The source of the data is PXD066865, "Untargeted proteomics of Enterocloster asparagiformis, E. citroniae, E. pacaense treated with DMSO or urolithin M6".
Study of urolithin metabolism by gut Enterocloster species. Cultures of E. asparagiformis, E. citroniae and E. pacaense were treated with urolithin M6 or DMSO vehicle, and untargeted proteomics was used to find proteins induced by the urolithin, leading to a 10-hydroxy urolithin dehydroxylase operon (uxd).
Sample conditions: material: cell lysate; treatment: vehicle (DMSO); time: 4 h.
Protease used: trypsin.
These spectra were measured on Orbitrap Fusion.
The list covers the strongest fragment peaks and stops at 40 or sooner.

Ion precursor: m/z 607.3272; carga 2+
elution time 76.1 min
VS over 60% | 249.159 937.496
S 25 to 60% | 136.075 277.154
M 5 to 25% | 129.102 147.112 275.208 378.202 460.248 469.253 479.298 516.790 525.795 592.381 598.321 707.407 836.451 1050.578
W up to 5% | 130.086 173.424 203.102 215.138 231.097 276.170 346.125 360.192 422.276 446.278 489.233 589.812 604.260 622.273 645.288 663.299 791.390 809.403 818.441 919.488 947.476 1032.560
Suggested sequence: YLTEDLGFKK
Confidence: 99%
Explained intensity: 96% | Bond coverage: 9 of 9 | Residues the ladder does not order: none
Peak assignments: y1-H2O = 129.102 | y1-NH3 = 130.086 | imm(Y) = 136.075 | y1 = 147.112 | int. TE-CO = 203.102 | int. LT = 215.138 | int. TE = 231.097 | a2 = 249.159 | y2 = 275.208 | int. FK = 276.170 | b2 = 277.154 | int. TED = 346.125 | b3-H2O = 360.192 | b3 = 378.202 | y3 = 422.276 | int. LGFK = 446.278 | y8-H2O^2 = 460.248 | y8^2 = 469.253 | y4 = 479.298 | b4-H2O = 489.233 | y9-H2O^2 = 516.790 | y9^2 = 525.795 | y5 = 592.381 | precursor-H2O^2 = 598.321 | b5-H2O = 604.260 | b5 = 622.273 | y6 = 707.407 | y7-H2O = 818.441 | y7 = 836.451 | y8-H2O = 919.488 | y8 = 937.496 | y9 = 1050.578